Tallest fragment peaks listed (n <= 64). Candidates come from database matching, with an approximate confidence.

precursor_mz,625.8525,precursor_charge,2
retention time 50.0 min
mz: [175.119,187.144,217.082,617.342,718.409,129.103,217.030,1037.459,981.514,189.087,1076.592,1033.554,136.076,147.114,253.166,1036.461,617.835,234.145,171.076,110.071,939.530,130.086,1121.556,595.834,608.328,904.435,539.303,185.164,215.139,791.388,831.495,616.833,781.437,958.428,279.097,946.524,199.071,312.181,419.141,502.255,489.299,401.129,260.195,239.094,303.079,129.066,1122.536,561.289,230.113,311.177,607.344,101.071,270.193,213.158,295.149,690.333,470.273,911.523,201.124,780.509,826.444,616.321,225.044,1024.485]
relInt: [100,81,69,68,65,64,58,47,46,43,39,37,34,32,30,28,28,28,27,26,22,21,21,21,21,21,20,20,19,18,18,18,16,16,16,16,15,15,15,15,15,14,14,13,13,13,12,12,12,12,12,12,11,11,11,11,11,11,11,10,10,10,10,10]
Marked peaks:
175.12 → y1
312.18 → y2
539.30 → y4
781.44 → y6
981.51 → y8
270.19 → b2
470.27 → b4
826.44 → b7
939.53 → b8
1076.59 → b9
295.15 → y2-NH3
253.17 → b2-NH3
617.34 → precursor-NH3 2+
110.07 → imm. H
Candidates, best first:
* LRAEIENLHR (prob. 0.99)
Molecular formula: C53H91N19O16
Monoisotopic mass: 1249.6891 Da
Precursor error: +1.1 ppm
Intensity explained: 27%
Cleavages seen: 6 of 9
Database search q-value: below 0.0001
From protein: Myelin-oligodendrocyte glycoprotein (MOG, Q16653)
Residues: 186-195
Neutral mass: 1249.690 Da

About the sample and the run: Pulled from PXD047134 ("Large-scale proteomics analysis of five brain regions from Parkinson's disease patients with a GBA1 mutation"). Taxon: Homo sapiens. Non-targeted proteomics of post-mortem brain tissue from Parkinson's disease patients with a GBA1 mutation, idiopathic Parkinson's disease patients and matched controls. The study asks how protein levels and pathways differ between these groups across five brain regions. The sample: material: brain tissue; clinical group: idiopathic Parkinson's disease. enzyme=trypsin. Setup: Q Exactive HF, HCD.